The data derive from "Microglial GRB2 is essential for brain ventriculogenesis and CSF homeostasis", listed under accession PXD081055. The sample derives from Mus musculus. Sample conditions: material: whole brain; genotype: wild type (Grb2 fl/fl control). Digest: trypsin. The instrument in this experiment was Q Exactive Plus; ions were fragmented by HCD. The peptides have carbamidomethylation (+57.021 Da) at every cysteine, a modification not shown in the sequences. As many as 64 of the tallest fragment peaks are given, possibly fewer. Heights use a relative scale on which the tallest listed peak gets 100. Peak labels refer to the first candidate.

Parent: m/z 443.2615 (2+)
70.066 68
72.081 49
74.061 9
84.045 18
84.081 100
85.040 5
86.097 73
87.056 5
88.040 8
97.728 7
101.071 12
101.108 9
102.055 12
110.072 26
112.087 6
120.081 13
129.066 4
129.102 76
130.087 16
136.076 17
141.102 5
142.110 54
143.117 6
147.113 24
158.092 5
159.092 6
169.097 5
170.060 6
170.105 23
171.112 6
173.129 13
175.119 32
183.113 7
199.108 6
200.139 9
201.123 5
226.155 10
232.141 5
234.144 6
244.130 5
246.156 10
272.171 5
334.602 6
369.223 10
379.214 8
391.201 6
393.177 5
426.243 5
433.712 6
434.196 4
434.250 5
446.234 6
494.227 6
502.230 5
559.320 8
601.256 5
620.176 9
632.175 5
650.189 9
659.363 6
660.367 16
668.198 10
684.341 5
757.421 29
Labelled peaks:
y1 175.119
y2 246.156
y4 446.234
y5 559.320
y6 660.367
y7 757.421
y7²⁺ 379.214
b2 226.155
y1-NH3 158.092
a1 101.108
imm(P) 70.066
imm(T) 74.061
imm(E-H2O) 84.045
imm(K-NH3) 84.081
imm(L/I) 86.097
imm(E) 102.055
imm(R-NH3) 112.087
Best hit: KPTIAEAR
ID confidence: 0.99
Other possibilities: none close
Elemental formula: C38H68N12O12
Monoisotopic mass: 884.5080 Da
Intensity explained: 44%
Backbone bonds with an ion: 6 of 7
Source protein: Centrosomal protein of 170 kDa protein B (Cep170b, Q80U49)
Location: 1195-1202
Order not shown by the fragments: A5-E6